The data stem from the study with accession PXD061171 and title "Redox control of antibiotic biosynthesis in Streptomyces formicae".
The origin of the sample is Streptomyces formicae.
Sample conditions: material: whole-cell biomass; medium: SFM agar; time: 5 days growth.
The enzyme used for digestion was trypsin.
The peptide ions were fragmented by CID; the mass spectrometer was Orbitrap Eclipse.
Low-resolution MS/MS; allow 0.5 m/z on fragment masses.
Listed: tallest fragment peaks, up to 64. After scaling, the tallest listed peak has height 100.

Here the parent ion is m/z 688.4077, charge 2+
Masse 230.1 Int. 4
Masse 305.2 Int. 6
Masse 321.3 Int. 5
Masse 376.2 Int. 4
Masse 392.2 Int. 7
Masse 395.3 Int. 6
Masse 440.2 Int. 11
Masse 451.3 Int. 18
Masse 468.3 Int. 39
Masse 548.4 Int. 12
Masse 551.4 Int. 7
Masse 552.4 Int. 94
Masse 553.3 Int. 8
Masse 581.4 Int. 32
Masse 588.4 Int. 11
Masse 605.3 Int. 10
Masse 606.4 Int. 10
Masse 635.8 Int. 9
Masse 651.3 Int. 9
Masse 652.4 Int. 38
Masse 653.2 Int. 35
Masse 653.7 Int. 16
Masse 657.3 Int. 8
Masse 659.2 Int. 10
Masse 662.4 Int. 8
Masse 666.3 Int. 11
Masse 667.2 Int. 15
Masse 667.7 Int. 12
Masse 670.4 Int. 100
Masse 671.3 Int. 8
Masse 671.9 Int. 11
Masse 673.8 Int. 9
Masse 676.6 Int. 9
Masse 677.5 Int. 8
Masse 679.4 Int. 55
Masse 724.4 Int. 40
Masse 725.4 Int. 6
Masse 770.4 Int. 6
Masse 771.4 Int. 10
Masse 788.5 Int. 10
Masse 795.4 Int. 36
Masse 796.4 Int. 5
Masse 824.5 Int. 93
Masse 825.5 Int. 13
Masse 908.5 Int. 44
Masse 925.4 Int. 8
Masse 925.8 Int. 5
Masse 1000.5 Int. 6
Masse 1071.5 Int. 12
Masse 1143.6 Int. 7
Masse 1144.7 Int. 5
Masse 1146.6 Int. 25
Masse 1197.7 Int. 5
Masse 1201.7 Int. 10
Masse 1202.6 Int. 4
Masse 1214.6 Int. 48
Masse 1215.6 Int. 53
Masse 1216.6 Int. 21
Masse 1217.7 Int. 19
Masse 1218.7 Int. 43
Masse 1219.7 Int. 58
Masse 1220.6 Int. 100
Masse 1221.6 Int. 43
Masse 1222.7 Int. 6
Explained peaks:
- a(1), 440.2
- y(1), 451.3
- b(1), 468.3
- y(2), 552.4
- b(2), 581.4
- b(3), 652.4
- precursor-H2O++, 679.4
- y(4), 724.4
- y(4) 13C, 725.4
- y(5), 795.4
- y(5) 13C, 796.4
- b(5), 824.5
- b(5) 13C, 825.5
- y(6), 908.5
- b(6), 925.4
Best match: (tmtpro)-YLAGDTK(tmtpro), probability 99%
Error: +0.3 ppm
Bonds covered: 5 of 6
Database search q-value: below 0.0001
Source protein: Putative secreted tripeptidylaminopeptidase (KY5_0355c, A0A291Q1H4)